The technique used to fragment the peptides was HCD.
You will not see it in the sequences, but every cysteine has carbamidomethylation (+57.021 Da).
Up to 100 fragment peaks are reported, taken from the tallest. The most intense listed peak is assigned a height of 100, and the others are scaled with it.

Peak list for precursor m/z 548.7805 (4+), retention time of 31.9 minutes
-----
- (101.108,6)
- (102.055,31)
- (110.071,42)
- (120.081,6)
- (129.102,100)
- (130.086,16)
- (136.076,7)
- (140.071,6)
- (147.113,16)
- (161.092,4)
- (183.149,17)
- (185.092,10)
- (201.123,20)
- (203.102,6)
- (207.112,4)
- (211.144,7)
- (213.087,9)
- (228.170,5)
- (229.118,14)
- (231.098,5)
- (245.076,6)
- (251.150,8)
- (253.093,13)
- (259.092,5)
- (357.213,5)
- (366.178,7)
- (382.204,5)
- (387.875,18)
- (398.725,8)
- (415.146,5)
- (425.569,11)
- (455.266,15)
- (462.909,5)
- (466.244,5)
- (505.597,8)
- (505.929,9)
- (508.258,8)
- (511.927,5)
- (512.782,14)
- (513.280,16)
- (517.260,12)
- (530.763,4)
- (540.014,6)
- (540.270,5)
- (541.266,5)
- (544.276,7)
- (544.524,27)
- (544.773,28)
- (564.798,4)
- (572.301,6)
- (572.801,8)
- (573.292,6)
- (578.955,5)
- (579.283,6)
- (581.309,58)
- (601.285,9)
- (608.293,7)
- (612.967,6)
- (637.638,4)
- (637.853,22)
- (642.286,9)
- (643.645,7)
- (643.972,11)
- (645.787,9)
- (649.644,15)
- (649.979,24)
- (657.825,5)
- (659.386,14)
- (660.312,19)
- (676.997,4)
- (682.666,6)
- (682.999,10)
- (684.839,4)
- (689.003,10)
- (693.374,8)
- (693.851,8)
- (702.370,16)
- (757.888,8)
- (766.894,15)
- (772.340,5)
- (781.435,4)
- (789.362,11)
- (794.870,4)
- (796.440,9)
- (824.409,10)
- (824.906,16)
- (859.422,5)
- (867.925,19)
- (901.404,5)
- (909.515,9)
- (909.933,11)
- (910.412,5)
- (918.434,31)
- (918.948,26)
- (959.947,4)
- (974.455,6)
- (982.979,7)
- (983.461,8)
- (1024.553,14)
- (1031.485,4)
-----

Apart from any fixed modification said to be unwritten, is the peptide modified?
Modifications to report: none.

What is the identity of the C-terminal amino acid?
K (lysine).

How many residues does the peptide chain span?
It contains 18 residues.

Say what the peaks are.
ion	m/z
a1	101.108
immonium E	102.055
immonium H	110.071
y1-H2O	129.102
y1-NH3	130.086
y1	147.113
int(VE-CO)	201.123
int(ET-CO)	203.102
b2-NH3	211.144
int(ET-H2O)	213.087
b2	228.170
int(VE)	229.118
int(ET)	231.098
int(DE)	245.076
int(IH)	251.150
int(HD)	253.093
int(EE)	259.092
b3	357.213
int(IHD)	366.178
y9+++	387.875
y6++	398.725
y10+++	425.569
y7++	455.266
y8++	512.782
int(QRID)	513.280
precursor-H2O++++	544.276
precursor-NH3++++	544.524
precursor-NH3++++ isotope	544.773
y9-H2O++	572.301
y9-NH3++	572.801
y14+++	578.955
y9++	581.309
y10++	637.853
b11++	642.286
y5	659.386
b6	660.312
b17+++	682.666
b17+++ isotope	682.999
y11-H2O++	693.374
y11-NH3++	693.851
y11++	702.370
y12-H2O++	757.888
y12++	766.894
b7-NH3	772.340
b7	789.362
y6	796.440
y13++	824.409
y13++ isotope	824.906
y14-NH3++	859.422
y14++	867.925
y7	909.515
y15-NH3++	909.933
y15++	918.434
y16-NH3++	974.455
y16++	982.979
y8	1024.553
b9	1031.485

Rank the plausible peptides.
KVETSDEEIHDLHQRIDK
P(correct): 99%
Other possibilities: nothing close

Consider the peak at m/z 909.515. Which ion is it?
m/z 909.515, ion y7, the last 7 residues (LHQRIDK), charge 1+.

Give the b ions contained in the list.
b2, b3, b6, b7, b9, b11 and b17.

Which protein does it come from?
Epoxide hydrolase 1 (EPHX1, P07099), residues 52 to 69.

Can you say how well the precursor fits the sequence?
Calculated m/z: 548.7790; error: +2.7 ppm.